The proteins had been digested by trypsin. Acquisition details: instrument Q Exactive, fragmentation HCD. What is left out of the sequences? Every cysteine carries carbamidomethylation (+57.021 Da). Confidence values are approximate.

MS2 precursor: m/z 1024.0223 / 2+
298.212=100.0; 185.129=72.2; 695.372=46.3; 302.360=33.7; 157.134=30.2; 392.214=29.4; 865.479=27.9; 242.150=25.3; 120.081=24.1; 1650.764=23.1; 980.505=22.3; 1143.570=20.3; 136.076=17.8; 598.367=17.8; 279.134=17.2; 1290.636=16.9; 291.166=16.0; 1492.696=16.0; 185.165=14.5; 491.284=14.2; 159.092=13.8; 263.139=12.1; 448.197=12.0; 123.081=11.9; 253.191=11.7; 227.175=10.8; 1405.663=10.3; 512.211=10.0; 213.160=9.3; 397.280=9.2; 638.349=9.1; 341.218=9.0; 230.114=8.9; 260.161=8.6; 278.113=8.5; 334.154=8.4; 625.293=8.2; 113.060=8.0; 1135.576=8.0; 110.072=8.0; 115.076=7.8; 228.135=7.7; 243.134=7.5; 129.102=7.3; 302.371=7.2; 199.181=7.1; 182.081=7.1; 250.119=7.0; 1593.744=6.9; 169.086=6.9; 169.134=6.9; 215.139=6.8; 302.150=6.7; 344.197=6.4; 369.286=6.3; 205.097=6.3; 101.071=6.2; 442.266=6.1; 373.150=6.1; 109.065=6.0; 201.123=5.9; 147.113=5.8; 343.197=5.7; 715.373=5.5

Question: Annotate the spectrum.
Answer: 147.113 = y1, 291.166 = y3, 392.214 = y4, 491.284 = y5, 638.349 = y6, 695.372 = y7, 865.479 = y9, 980.505 = y10, 1143.570 = y11, 1290.636 = y12, 1405.663 = y13, 1492.696 = y14, 1593.744 = y15, 1650.764 = y16, 185.129 = b2, 298.212 = b3, 397.280 = b4, 129.102 = y1-H2O, 157.134 = a2, 369.286 = a4, 185.165 = LV-CO internal, 199.181 = IL-CO internal, 201.123 = VT internal, 205.097 = GF internal, 213.160 = LV internal, 227.175 = IL internal, 228.135 = GIG internal, 120.081 = imm F, 136.076 = imm Y

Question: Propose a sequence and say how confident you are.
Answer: AILVGTSDFYDGIGFVTGSK [0.99]

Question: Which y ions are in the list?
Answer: y1, y3, y4, y5, y6, y7, y9, y10, y11, y12, y13, y14, y15 and y16.